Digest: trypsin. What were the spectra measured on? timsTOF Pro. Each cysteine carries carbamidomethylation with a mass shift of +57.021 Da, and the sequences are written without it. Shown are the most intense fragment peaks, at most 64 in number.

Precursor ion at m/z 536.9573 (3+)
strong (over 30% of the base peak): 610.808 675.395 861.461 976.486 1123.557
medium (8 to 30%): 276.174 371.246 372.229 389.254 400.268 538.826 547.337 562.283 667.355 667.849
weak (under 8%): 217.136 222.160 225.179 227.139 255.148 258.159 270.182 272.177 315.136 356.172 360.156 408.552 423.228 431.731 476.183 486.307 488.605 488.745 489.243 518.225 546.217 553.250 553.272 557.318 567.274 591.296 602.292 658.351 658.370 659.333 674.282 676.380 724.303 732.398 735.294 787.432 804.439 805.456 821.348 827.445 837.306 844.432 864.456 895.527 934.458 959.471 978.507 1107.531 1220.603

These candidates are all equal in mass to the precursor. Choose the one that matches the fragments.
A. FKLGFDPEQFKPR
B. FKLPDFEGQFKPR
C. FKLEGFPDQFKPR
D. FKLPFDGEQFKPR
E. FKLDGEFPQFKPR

Best fit: D
Matches among the b and y ions: 10 for A, 13 for B, 9 for C, 16 for D and 9 for E.

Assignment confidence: 0.99
Interpreted peaks:
ion	m/z
y2-NH3	255.148
b2-H2O	258.159
b2	276.174
internal PFD	360.156
b3-H2O	371.246
b3-NH3	372.229
b3	389.254
y3	400.268
b4	486.307
y8++	488.745
internal PFDGE	546.217
y4	547.337
y9-H2O++	553.272
y9++	562.283
y10-NH3++	602.292
y10++	610.808
y11-H2O++	658.351
y5-NH3	658.370
y11++	667.355
internal PFDGEQ	674.282
y5	675.395
y6	804.439
y7-NH3	844.432
y7	861.461
b8	934.458
y8-NH3	959.471
y8	976.486
y9	1123.557
y10	1220.603